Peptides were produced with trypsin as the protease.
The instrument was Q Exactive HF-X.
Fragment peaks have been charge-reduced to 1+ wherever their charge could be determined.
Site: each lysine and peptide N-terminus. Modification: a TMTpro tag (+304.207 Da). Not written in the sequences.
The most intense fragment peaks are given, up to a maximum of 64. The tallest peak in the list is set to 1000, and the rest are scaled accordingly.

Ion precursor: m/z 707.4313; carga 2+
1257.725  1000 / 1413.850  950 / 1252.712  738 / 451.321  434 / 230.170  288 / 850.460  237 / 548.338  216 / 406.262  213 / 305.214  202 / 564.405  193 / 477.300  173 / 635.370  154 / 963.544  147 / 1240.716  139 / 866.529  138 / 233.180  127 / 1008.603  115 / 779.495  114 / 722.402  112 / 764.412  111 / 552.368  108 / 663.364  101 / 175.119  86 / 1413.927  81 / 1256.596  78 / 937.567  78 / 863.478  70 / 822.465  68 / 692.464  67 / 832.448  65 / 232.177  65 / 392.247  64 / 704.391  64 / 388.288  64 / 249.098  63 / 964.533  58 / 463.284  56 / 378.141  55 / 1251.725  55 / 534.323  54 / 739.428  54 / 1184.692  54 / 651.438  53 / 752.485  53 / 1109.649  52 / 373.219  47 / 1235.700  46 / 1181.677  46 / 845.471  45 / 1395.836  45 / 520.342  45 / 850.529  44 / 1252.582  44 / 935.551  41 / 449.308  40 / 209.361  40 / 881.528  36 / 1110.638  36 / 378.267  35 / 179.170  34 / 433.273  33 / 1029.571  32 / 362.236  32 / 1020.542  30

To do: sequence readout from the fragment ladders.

With m/z 707.4313 and charge 2+, the precursor has a neutral mass of 1412.848 Da.

We read the y series from the C-terminus, starting from water plus a proton (19.018):
y1 451.321: +432.303 = K(+304.21)
y2 564.405: +113.084 = L/I
y3 692.464: +128.059 = Q
y4 779.495: +87.031 = S
y5 866.529: +87.034 = S
y6 937.567: +71.038 = A
y7 1008.603: +71.036 = A
Delta (MH+ - last y): 405.25 = T with the terminal +304.21

The b-ion series, read from the N-terminus, with a start of 1.007 (one proton):
b1 406.262: +405.255 = T with the terminal +304.21
b2 477.300: +71.038 = A
b3 548.338: +71.038 = A
b4 635.370: +87.032 = S
b5 722.402: +87.032 = S
b6 850.460: +128.058 = Q
b7 963.544: +113.084 = L/I
Final b -> MH+ less water: 432.30 = K(+304.21)

Match = TAASSQLK, mass (calc.) = 1412.848 Da. These steps cannot tell L from I.

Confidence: 0.99
Peak annotations:
  305.214 intact tag
  378.267 a1
  406.262 b1
  449.308 a2
  451.321 y1
  477.300 b2
  520.342 a3
  548.338 b3
  564.405 y2
  635.370 b4
  692.464 y3
  704.391 b5-H2O
  722.402 b5
  779.495 y4
  822.465 a6
  832.448 b6-H2O
  850.460 b6
  866.529 y5
  935.551 a7
  937.567 y6
  963.544 b7
  1008.603 y7
  1413.850 precursor